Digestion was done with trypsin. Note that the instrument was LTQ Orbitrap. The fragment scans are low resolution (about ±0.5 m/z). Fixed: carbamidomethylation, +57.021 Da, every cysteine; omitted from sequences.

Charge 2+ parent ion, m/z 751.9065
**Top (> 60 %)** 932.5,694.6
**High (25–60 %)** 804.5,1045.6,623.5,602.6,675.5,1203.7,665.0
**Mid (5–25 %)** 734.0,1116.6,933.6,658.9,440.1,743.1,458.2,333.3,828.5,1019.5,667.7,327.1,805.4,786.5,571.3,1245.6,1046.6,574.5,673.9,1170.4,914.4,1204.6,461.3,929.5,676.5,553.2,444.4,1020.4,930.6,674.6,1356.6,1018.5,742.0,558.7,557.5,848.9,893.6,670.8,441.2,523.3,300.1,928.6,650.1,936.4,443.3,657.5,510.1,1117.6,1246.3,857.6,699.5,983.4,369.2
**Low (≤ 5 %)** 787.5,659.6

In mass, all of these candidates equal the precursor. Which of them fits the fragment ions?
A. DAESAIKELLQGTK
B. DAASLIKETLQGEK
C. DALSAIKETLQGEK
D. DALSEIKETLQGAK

Candidate C. b and y ions that find a matching peak: 4 for A, 19 for B, 22 for C and 9 for D.

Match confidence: confident
Ion assignments:
y3 333.3
y4 461.3
y5 574.5
y6 675.5
y7 804.5
y8 932.5
y9 1045.6
y9^2 523.3
y10 1116.6
y10^2 558.7
y11 1203.7
y11^2 602.6
y12^2 658.9
y13^2 694.6
b3 300.1
b5 458.2
b6 571.3
b7 699.5
b8 828.5
b9 929.5
b13 1356.6
y4-18 443.3
y7-18 786.5
y8-18 914.4
b4-18 369.2
b5-18 440.1
b6-18 553.2
p-18^2 743.1
y6 13C 676.5
y7-18 13C 787.5
y7 13C 805.4
y8 13C 933.6
y9 13C 1046.6
y10 13C 1117.6
y11 13C 1204.6